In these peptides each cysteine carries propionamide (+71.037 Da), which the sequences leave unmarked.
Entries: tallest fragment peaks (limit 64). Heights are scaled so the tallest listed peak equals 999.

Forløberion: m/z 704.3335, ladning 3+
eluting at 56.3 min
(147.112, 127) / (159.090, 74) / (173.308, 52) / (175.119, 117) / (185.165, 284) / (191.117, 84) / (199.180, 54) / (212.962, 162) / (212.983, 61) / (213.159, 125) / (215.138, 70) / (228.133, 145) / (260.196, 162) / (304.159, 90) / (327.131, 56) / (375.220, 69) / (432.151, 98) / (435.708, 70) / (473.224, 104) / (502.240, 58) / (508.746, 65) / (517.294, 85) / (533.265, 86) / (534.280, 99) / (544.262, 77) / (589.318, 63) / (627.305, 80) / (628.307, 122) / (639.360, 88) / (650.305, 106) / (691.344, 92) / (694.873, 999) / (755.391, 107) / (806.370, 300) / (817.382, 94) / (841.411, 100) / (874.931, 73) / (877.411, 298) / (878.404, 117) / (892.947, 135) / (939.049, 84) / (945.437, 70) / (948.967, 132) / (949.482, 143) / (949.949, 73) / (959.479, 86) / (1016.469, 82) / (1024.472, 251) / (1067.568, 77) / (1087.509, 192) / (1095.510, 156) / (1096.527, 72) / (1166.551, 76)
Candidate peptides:
- DQHPPELQAAFADCAADIK (secure)
Modifications: only the fixed ones; Precursor error: -0.1 ppm; Explained intensity: 36%; Bond coverage: 11 of 18; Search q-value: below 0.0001; Source protein: Small ribosomal subunit protein mS39 (PTCD3, Q2KI62); Residues: 541-559; Protein's organism: Bos taurus; Observed mass: 2109.979 Da; Residues the ladder does not order: D1-L7
Marked peaks:
(147.112, 127) (y1) / (159.090, 74) (none) / (173.308, 52) (none) / (175.119, 117) (none) / (185.165, 284) (none) / (191.117, 84) (none) / (199.180, 54) (none) / (212.962, 162) (none) / (212.983, 61) (none) / (213.159, 125) (none) / (215.138, 70) (none) / (228.133, 145) (none) / (260.196, 162) (y2) / (304.159, 90) (none) / (327.131, 56) (none) / (375.220, 69) (y3) / (432.151, 98) (int(ADCA)) / (435.708, 70) (none) / (473.224, 104) (b8(2+)) / (502.240, 58) (none) / (508.746, 65) (b9(2+)) / (517.294, 85) (y5) / (533.265, 86) (none) / (534.280, 99) (none) / (544.262, 77) (b10(2+)) / (589.318, 63) (none) / (627.305, 80) (none) / (628.307, 122) (none) / (639.360, 88) (none) / (650.305, 106) (none) / (691.344, 92) (y6) / (694.873, 999) (none) / (755.391, 107) (none) / (806.370, 300) (y7) / (817.382, 94) (b7) / (841.411, 100) (none) / (874.931, 73) (none) / (877.411, 298) (y8) / (878.404, 117) (none) / (892.947, 135) (none) / (939.049, 84) (none) / (945.437, 70) (b8) / (948.967, 132) (none) / (949.482, 143) (none) / (949.949, 73) (none) / (959.479, 86) (none) / (1016.469, 82) (b9) / (1024.472, 251) (y9) / (1067.568, 77) (none) / (1087.509, 192) (b10) / (1095.510, 156) (y10) / (1096.527, 72) (none) / (1166.551, 76) (y11)

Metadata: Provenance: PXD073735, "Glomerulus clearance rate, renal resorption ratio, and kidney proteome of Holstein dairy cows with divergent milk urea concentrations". Sample source (organism): Bos taurus. Sample conditions: strain: German Holstein; material: kidney cortex and medulla; medium: total mixed ration, 15% crude protein. The enzyme used for digestion was trypsin. MS instrument: Q Exactive HF.